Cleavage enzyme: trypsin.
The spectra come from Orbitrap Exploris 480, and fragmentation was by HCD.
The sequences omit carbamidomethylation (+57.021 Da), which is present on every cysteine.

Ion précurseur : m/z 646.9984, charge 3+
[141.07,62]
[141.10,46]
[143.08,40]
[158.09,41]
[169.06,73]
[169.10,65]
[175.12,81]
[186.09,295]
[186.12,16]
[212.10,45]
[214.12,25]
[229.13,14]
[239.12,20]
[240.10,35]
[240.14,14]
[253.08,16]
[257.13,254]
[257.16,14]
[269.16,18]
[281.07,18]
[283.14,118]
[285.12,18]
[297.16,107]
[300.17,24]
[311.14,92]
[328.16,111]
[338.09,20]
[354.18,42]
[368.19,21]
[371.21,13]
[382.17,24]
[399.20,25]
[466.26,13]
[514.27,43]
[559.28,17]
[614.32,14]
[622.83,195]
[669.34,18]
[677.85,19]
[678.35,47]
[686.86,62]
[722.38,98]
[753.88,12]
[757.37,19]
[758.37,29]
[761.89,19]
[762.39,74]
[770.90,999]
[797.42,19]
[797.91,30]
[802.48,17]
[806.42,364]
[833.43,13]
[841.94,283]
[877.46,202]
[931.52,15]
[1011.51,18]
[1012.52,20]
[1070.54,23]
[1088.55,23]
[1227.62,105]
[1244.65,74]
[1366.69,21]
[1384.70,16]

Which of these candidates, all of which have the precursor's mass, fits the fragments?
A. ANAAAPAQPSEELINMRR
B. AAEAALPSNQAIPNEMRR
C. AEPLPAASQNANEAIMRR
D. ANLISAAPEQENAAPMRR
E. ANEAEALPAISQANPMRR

Option A, ANAAAPAQPSEELINMRR. Number of matched b and y ions: 16 for A, 2 for B, 1 for C, 3 for D and 3 for E.

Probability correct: 99%
Peak labels: int. AP-CO at 141.10, int. AA at 143.08, a2 at 158.09, b2-NH3 at 169.06, int. AP at 169.10, y1 at 175.12, b2 at 186.09, int. AAA at 214.12, a3 at 229.13, b3-H2O at 239.12, b3-NH3 at 240.10, int. AAP at 240.14, b3 at 257.13, int. PAQ at 297.16, a4 at 300.17, b4-NH3 at 311.14, b4 at 328.16, int. APAQ at 368.19, a5 at 371.21, b5-NH3 at 382.17, b5 at 399.20, y7 2+ at 466.26, y4-NH3 at 559.28, y10-NH3 2+ at 614.32, y10 2+ at 622.83, y11-H2O 2+ at 677.85, y11-NH3 2+ at 678.35, y11 2+ at 686.86, y12 2+ at 722.38, y13-H2O 2+ at 761.89, y13-NH3 2+ at 762.39, y13 2+ at 770.90, y14-H2O 2+ at 797.42, y14-NH3 2+ at 797.91, y6 at 802.48, y14 2+ at 806.42, y15-NH3 2+ at 833.43, y15 2+ at 841.94, y16 2+ at 877.46, y7 at 931.52, y10-NH3 at 1227.62, y10 at 1244.65